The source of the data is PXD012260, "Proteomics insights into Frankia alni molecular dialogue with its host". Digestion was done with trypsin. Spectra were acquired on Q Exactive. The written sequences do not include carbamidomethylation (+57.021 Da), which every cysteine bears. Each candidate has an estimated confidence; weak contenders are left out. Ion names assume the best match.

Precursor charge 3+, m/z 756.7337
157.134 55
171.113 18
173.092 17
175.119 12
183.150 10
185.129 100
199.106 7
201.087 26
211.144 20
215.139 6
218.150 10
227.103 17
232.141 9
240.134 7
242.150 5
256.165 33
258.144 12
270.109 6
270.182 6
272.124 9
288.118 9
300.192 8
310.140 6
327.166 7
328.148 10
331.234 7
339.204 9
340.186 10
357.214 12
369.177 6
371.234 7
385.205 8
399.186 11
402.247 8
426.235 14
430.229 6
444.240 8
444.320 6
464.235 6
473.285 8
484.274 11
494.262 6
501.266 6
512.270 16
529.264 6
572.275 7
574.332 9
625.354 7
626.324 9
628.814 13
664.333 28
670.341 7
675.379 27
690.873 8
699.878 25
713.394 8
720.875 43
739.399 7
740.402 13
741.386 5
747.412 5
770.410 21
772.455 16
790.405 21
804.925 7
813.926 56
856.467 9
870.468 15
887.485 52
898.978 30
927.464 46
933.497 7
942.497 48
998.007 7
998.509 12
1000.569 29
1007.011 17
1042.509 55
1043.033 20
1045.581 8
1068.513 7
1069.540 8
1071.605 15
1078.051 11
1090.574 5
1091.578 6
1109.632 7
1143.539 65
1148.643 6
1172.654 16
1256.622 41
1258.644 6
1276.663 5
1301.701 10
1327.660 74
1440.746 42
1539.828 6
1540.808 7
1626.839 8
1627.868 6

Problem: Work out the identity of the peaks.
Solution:
- 175.12: y1
- 232.14: y2
- 402.25: y4
- 473.29: y5
- 574.33: y6
- 675.38: y7
- 790.41: y8
- 927.46: y9
- 464.24: y9++
- 1143.54: y11
- 572.28: y11++
- 1256.62: y12
- 628.81: y12++
- 1327.66: y13
- 664.33: y13++
- 1440.75: y14
- 720.88: y14++
- 770.41: y15++
- 1626.84: y16
- 813.93: y16++
- 870.47: y17++
- 898.98: y18++
- 942.50: y19++
- 1007.01: y20++
- 1078.05: y22++
- 185.13: b2
- 256.17: b3
- 385.21: b4
- 529.26: b6
- 804.93: y16-H2O++
- 933.50: y19-H2O++
- 998.01: y20-H2O++
- 998.51: y20-NH3++
- 1069.54: y22-NH3++
- 157.13: a2
- 357.21: a4
- 501.27: a6
- 171.11: GL internal
- 173.09: TA internal
- 201.09: AE internal
- 215.14: LT internal
- 240.13: SGL-H2O internal
- 242.15: AGL internal
- 258.14: SGL internal
- 270.11: AES-H2O internal
- 272.12: AAE internal
- 288.12: AES internal
- 300.19: LSV internal

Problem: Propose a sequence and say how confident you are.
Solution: LAAESGLSVIALTDHDTTAGLGR
Estimated probability: 0.99
Runners-up: nothing close
Probable co-eluting peptide: LPETALDGAAELLAK (2+), giving b2 211.14, y2 218.15, y3 331.23, b3 340.19, y4 444.32, b5 512.27, b6 625.35, y8 772.46, y9 887.49, y10 1000.57, y11 1071.61, y12 1172.65, y13 1301.70